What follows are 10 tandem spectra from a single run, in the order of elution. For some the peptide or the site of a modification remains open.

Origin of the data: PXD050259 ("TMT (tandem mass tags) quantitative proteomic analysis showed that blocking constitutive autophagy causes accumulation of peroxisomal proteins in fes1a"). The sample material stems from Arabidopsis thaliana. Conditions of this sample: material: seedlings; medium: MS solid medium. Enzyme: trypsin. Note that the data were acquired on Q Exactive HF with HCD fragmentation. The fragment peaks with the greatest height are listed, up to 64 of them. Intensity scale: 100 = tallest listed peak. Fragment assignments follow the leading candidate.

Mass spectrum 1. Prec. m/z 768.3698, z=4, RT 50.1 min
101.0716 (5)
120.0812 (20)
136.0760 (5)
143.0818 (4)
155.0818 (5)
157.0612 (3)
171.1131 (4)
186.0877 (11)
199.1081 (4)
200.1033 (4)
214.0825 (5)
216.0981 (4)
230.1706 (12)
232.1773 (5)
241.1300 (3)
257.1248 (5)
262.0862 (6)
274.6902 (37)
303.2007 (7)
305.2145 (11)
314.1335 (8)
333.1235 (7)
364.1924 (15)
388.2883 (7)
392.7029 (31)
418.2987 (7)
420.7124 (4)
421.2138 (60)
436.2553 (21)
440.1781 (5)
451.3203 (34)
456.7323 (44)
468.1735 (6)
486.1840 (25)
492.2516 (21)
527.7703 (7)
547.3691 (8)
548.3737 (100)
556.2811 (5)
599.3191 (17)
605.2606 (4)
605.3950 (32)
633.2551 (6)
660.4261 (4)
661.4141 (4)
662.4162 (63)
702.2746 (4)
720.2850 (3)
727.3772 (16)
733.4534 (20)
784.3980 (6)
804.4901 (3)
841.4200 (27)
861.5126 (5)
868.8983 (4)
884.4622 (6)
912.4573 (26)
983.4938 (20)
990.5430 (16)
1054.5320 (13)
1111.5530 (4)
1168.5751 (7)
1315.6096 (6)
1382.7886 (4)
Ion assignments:
451.3203  y1 +K[+304.2071]
548.3737  y2 +P
274.6902  y2(2+)
605.3950  y3 +G
303.2007  y3(2+)
662.4162  y4 +G
733.4534  y5 +A
804.4901  y6 +A
861.5126  y7 +G
436.2553  b1 +[+304.2071]-M
599.3191  b2 +Y
727.3772  b3 +Q
784.3980  b4 +G
841.4200  b5 +G
912.4573  b6 +A
983.4938  b7 +A
1054.5320  b8 +A
1111.5530  b9 +G
1168.5751  b10 +G
1315.6096  b11 +M[+15.9949]
884.4622  a6
143.0818  internal AA
155.0818  internal GP
171.1131  internal PT-28
186.0877  internal QG
199.1081  internal PT
200.1033  internal GAA
216.0981  internal SGA
257.1248  internal GGAA
262.0862  internal GGM[+15.9949]
314.1335  internal PTD
333.1235  internal AGGM[+15.9949]
486.1840  internal PTDGD
633.2551  internal PTDGDF
101.0716  Imm-Q
120.0812  Imm-F
136.0760  Imm-Y
305.2145  tag ion
Possible identities:
* [+304.2071]-MYQGGAAAGGM[+15.9949]PTDGDFSSSGAAGGPK[+304.2071] picked at isotope +1 | near certain, 99%
Formula: C117[13C]14H203N31[15N]4O45S2
Calculated monoisotopic mass: 3068.4465 Da
Order not fixed by the main ion series: P12-S20

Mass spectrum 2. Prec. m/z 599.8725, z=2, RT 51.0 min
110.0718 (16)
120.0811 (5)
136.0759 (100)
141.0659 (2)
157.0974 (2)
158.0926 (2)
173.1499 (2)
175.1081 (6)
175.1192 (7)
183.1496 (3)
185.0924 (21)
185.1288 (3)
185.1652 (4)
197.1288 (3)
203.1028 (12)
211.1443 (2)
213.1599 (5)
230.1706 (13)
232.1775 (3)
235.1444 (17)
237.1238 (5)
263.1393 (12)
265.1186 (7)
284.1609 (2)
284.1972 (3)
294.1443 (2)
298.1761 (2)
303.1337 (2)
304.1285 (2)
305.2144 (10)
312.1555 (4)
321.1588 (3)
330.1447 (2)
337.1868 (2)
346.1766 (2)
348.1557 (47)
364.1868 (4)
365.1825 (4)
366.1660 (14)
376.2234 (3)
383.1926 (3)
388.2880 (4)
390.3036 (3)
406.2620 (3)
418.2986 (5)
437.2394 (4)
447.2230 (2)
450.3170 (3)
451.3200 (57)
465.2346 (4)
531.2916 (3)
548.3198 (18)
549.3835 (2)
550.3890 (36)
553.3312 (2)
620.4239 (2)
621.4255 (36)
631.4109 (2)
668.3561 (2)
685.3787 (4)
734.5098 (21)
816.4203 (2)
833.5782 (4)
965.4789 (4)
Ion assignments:
451.3200  y1 +K[+304.2071]
550.3890  y2 +V
621.4255  y3 +A
734.5098  y4 +L
833.5782  y5 +V
203.1028  b2 +TT
366.1660  b3 +Y
465.2346  b4 +V
185.0924  b2-18
348.1557  b3-18
447.2230  b4-18
175.1081  a2
437.2394  a4
185.1288  internal LA
185.1652  internal VL-28
213.1599  internal VL
235.1444  internal YV-28
237.1238  internal TY-28
263.1393  internal YV
265.1186  internal TY
284.1972  internal VLA
346.1766  internal TYV-18
364.1868  internal TYV
376.2234  internal YVL
136.0759  Imm-Y
305.2144  tag ion
Possible identities:
* TTYVLAVK[+304.2071] | near certain, 99%
Formula: C50[13C]7H96N10[15N]2O15
Calculated monoisotopic mass: 1197.7294 Da
Order not fixed by the main ion series: none

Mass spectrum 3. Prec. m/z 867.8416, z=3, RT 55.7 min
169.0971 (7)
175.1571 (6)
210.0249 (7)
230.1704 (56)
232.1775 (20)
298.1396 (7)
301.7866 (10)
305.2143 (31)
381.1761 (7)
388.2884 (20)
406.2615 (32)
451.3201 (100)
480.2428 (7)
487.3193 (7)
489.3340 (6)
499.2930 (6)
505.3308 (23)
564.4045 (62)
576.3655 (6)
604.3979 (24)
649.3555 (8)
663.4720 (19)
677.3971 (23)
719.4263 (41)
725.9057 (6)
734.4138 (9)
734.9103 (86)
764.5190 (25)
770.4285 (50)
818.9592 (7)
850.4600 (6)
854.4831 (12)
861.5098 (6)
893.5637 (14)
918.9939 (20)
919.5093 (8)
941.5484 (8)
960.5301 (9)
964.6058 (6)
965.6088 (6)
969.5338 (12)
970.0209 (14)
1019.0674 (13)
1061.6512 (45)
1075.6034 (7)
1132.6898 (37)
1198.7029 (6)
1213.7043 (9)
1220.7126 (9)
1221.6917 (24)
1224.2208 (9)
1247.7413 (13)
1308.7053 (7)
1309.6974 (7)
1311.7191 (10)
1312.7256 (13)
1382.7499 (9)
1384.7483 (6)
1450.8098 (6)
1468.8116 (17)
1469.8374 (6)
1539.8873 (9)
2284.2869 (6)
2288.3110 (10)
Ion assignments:
451.3201  y1 +K[+304.2071]
564.4045  y2 +L
663.4720  y3 +V
764.5190  y4 +T
893.5637  y5 +E
964.6058  y6 +A
1061.6512  y7 +P
1132.6898  y8 +A
941.5484  y12(2+)
406.2615  b1 +[+304.2071]-T
505.3308  b2 +V
604.3979  b3 +V
719.4263  b4 +D
576.3655  b5(2+) +K[+304.2071]
677.3971  b7(2+) +SD
1468.8116  b8 +D
734.9103  b8(2+)
770.4285  b9(2+) +A
818.9592  b10(2+) +P
854.4831  b11(2+) +A
918.9939  b12(2+) +E
1075.6034  b15(2+) +TVL
487.3193  b2-18
1450.8098  b8-18
725.9057  b8-18(2+)
861.5098  prec-18(3+)
169.0971  internal AP
298.1396  internal PAE
305.2143  tag ion
965.6088  y6 13C
Possible identities:
* [+304.2071]-TVVDK[+304.2071]SDDAPAETVLK[+304.2071] picked at isotope +1 | near certain, 99%
Formula: C96[13C]21H197N21[15N]6O37
Calculated monoisotopic mass: 2599.4890 Da
Order not fixed by the main ion series: S6-D7

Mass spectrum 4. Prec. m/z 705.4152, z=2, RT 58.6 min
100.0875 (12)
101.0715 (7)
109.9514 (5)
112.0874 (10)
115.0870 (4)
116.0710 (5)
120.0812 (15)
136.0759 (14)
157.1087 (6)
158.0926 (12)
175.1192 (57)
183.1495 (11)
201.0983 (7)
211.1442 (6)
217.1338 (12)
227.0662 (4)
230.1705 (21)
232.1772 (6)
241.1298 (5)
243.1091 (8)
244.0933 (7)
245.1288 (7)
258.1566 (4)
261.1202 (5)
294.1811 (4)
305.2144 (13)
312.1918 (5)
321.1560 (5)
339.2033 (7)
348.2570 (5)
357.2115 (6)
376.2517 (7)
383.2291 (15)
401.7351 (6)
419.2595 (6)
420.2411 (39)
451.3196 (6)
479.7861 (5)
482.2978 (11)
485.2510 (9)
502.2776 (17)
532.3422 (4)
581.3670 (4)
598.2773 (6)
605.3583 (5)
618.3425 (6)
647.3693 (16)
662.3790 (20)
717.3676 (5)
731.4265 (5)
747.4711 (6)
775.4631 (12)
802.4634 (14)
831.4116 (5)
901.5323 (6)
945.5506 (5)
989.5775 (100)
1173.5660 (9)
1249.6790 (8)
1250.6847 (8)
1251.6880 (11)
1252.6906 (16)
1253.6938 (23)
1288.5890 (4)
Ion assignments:
175.1192  y1 +R
989.5775  y9
420.2411  b1 +[+304.2071]-D
618.3425  b3 +PT
731.4265  b4 +L
802.4634  b5 +A
901.5323  b6 +V
157.1087  y1-18
158.0926  y1-17
321.1560  y2-17
294.1811  internal PTL-18
312.1918  internal PTL
383.2291  internal PTLA
482.2978  internal PTLAV
581.3670  internal PTLAVV
112.0874  Imm-R-17
136.0759  Imm-Y
305.2144  tag ion
Possible identities:
* [+304.2071]-DPTLAVVAYR picked at isotope +1 | near certain, 99%
Formula: C58[13C]7H106N14[15N]2O18
Calculated monoisotopic mass: 1407.8047 Da
Order not fixed by the main ion series: P2-T3, V7-Y9

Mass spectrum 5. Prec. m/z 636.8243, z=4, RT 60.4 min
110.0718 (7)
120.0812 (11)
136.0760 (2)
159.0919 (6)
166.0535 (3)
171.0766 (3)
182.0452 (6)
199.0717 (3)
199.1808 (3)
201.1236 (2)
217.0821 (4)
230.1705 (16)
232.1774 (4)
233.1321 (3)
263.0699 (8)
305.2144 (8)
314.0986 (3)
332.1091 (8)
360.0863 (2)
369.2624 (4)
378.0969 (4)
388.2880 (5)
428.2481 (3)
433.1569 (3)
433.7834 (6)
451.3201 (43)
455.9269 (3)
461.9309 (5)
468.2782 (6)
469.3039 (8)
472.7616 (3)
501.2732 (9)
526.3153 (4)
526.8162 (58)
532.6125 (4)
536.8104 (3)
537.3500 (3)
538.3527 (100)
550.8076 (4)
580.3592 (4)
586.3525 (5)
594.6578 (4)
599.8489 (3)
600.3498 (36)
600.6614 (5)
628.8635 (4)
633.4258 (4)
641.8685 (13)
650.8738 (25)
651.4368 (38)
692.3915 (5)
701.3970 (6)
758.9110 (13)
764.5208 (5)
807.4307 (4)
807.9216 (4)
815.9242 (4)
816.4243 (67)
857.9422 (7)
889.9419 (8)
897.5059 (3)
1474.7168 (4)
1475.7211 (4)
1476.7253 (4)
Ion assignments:
451.3201  y1 +K[+304.2071]
580.3592  y2 +E
468.2782  b1 +[+304.2071]-Y
472.7616  b5(2+)
501.2732  b6(2+) +G
550.8076  b7(2+) +V
110.0718  Imm-H
136.0760  Imm-Y
159.0919  Imm-W
305.2144  tag ion
Possible identities:
* [+304.2071]-YPIEHGVVSNWDDM[+15.9949]EK[+304.2071] picked at isotope +1 | likely, 75%

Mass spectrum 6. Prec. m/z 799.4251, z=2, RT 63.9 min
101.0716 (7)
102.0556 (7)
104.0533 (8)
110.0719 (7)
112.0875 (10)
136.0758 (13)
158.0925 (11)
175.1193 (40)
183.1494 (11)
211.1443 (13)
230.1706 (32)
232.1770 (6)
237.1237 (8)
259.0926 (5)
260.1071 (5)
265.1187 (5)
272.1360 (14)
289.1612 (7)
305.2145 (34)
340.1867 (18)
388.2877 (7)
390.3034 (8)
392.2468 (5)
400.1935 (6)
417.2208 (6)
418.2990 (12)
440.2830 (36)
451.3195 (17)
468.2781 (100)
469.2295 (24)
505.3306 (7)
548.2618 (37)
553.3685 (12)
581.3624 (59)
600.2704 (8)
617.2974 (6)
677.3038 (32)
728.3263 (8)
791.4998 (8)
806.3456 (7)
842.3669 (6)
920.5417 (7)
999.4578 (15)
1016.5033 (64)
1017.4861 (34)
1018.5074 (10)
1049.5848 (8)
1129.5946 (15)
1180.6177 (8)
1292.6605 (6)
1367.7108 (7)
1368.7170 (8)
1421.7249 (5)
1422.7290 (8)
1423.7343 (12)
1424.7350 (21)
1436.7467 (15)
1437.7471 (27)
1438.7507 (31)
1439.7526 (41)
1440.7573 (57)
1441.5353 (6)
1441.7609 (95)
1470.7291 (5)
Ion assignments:
175.1193  y1 +R
289.1612  y2 +N
417.2208  y3 +Q
548.2618  y4 +M
677.3038  y5 +E
806.3456  y6 +E
468.2781  b1 +[+304.2071]-Y
581.3624  b2 +I
791.4998  b4 +PL
920.5417  b5 +E
1049.5848  b6 +E
1180.6177  b7 +M
1422.7290  b9 +QN
158.0925  y1-17
272.1360  y2-17
400.1935  y3-17
999.4578  y8-17
440.2830  a1
553.3685  a2
340.1867  internal PLE
469.2295  internal PLEE
600.2704  internal PLEEM
728.3263  internal PLEEMQ
101.0716  Imm-Q
102.0556  Imm-E
104.0533  Imm-M
112.0875  Imm-R-17
136.0758  Imm-Y
305.2145  tag ion
1423.7343  b9 13C
Possible identities:
* [+304.2071]-YIPLEEMQNR picked at isotope +1 | near certain, 99%
Formula: C64[13C]7H114N16[15N]2O21S
Calculated monoisotopic mass: 1595.8302 Da
Order not fixed by the main ion series: P3-L4

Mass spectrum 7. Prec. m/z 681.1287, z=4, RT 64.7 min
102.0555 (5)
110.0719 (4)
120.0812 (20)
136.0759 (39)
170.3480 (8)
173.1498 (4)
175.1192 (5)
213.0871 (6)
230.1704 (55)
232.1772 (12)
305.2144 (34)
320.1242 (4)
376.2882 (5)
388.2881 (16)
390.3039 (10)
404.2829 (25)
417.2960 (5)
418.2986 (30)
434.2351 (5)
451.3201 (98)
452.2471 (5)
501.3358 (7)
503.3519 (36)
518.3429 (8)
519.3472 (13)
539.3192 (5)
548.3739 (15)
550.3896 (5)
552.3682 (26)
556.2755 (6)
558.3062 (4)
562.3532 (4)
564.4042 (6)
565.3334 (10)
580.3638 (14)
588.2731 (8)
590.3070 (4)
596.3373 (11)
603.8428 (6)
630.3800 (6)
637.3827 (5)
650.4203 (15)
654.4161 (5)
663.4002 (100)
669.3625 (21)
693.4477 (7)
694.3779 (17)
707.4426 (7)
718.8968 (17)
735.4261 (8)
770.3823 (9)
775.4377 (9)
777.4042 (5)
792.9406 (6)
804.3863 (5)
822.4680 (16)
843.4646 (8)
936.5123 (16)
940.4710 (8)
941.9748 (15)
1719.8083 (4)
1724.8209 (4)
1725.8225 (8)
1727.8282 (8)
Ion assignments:
451.3201  y1 +K[+304.2071]
580.3638  y2 +E
693.4477  y3 +L
735.4261  y8(2+)
792.9406  y9(2+) +D
843.4646  y10(2+) +T
404.2829  b1 +[+304.2071]-V
503.3519  b2 +V
650.4203  b3 +F
707.4426  b4 +G
822.4680  b5 +D
936.5123  b6 +N
562.3532  y2-18
376.2882  a1
320.1242  internal FGD
102.0555  Imm-E
120.0812  Imm-F
305.2144  tag ion
Possible identities:
* [+304.2071]-VVFGDNVTDGGK[+304.2071]DDLEK[+304.2071] picked at isotope +1 | near certain, 99%
Formula: C101[13C]21H197N23[15N]6O39
Calculated monoisotopic mass: 2719.4850 Da
Order not fixed by the main ion series: G10-D14

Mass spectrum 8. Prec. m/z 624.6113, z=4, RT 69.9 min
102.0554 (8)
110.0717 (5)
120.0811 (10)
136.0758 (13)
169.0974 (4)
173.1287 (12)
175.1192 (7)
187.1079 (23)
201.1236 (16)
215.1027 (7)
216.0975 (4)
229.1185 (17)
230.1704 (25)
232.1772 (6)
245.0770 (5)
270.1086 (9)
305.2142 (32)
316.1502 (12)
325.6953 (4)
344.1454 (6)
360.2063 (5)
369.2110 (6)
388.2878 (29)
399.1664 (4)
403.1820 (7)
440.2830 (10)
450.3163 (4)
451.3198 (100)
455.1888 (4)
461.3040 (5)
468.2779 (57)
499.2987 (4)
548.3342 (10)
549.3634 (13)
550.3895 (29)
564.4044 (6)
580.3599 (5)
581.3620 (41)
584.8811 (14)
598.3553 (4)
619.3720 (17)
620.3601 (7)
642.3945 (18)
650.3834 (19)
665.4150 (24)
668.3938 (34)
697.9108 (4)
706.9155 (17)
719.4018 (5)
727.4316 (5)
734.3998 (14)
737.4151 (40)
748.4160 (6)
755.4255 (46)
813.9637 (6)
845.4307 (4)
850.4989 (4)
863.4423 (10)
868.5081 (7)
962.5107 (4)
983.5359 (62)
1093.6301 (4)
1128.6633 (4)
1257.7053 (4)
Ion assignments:
451.3198  y1 +K[+304.2071]
550.3895  y2 +V
665.4150  y3 +D
549.3634  y4(2+) +K[+304.2071]
584.8811  y5(2+) +A
642.3945  y6(2+) +D
706.9155  y7(2+) +E
813.9637  y9(2+) +DV
468.2779  b1 +[+304.2071]-Y
581.3620  b2 +L
668.3938  b3 +S
755.4255  b4 +S
868.5081  b5 +L
983.5359  b6 +D
697.9108  y7-18(2+)
650.3834  b3-18
737.4151  b4-18
850.4989  b5-18
440.2830  a1
727.4316  a4
173.1287  internal LS-28
187.1079  internal DV-28
201.1236  internal LS
215.1027  internal DV
229.1185  internal LD
245.0770  internal ED
316.1502  internal SLD
344.1454  internal DVE
403.1820  internal SSLD
548.3342  internal K[+304.2071]D
619.3720  internal DAK[+304.2071]
734.3998  internal DAK[+304.2071]D
748.4160  internal EDAK[+304.2071]
102.0554  Imm-E
136.0758  Imm-Y
305.2142  tag ion
Possible identities:
* [+304.2071]-YLSSLDVEDAK[+304.2071]DVK[+304.2071] picked at isotope +1 | near certain, 99%
Formula: C93[13C]21H187N19[15N]6O35
Calculated monoisotopic mass: 2493.4148 Da
Order not fixed by the main ion series: none

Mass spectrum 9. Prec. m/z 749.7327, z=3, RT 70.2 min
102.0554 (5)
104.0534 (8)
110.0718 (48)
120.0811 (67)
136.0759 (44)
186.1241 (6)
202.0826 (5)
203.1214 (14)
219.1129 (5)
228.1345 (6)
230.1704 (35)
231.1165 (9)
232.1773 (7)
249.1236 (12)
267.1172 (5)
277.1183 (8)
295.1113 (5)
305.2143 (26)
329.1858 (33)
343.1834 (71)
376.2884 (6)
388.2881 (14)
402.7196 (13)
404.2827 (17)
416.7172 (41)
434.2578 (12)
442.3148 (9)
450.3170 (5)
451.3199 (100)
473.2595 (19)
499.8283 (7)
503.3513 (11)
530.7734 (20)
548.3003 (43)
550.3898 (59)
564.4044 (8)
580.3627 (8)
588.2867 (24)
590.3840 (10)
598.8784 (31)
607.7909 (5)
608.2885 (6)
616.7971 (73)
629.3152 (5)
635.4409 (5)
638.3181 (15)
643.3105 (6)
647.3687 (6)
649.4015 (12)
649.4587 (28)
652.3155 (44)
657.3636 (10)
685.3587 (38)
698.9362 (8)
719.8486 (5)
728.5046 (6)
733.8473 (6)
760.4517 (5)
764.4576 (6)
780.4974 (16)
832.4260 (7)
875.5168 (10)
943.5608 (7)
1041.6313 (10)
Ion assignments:
451.3199  y1 +K[+304.2071]
550.3898  y2 +V
649.4587  y3 +V
780.4974  y4 +M
943.5608  y5 +Y
434.2578  b1 +[+304.2071]-E
548.3003  b2 +N
685.3587  b3 +H
343.1834  b3(2+)
832.4260  b4 +F
416.7172  b4(2+)
473.2595  b5(2+) +L
530.7734  b6(2+) +D
588.2867  b7(2+) +D
616.7971  b8(2+) +G
652.3155  b9(2+) +A
733.8473  b10(2+) +Y
607.7909  b8-18(2+)
608.2885  b8-17(2+)
643.3105  b9-18(2+)
657.3636  a3
203.1214  internal MV-28
231.1165  internal MV
267.1172  internal YM-28
295.1113  internal YM
102.0554  Imm-E
104.0534  Imm-M
110.0718  Imm-H
120.0811  Imm-F
136.0759  Imm-Y
305.2143  tag ion
Possible identities:
* [+304.2071]-ENHFLDDGAYMVVK[+304.2071] picked at isotope +1 | near certain, 99%
Formula: C89[13C]14H158N20[15N]4O29S
Calculated monoisotopic mass: 2245.1698 Da
Order not fixed by the main ion series: none

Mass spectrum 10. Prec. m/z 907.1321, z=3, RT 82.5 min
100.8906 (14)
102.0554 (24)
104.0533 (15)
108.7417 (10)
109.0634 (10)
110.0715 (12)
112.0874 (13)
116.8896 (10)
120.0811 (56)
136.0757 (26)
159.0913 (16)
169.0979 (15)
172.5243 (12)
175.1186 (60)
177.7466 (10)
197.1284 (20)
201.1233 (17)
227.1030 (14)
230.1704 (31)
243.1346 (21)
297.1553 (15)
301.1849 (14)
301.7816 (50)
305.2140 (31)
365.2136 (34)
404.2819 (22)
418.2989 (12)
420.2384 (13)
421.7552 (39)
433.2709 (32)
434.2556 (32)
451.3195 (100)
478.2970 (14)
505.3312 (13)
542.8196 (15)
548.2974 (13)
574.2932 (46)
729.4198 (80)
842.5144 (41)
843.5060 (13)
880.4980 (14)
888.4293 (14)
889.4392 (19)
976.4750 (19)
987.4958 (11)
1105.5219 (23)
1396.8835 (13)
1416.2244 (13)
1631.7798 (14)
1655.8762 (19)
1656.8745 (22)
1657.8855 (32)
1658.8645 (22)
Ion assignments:
175.1186  y1 +R
574.2932  y5
889.4392  y8 +SIN[+0.9840]
976.4750  y9 +S
1105.5219  y10 +E
433.2709  b2 +[+304.2071]-GA
729.4198  b5 +PAQ
842.5144  b6 +L
987.4958  y18-17(2+)
297.1553  internal PAQ
102.0554  Imm-E
104.0533  Imm-M
112.0874  Imm-R-17
305.2140  tag ion
Possible identities:
* [+304.2071]-GAPAQLIEAMNTLESSIN[+0.9840]GNLDR | very likely, 90%
Formula: C108[13C]7H192N30[15N]2O41S
Calculated monoisotopic mass: 2718.3819 Da
Taxon: Arabidopsis thaliana
Order not fixed by the main ion series: G1-A2, P3-Q5, I7-L13, S16-N18, G19-D22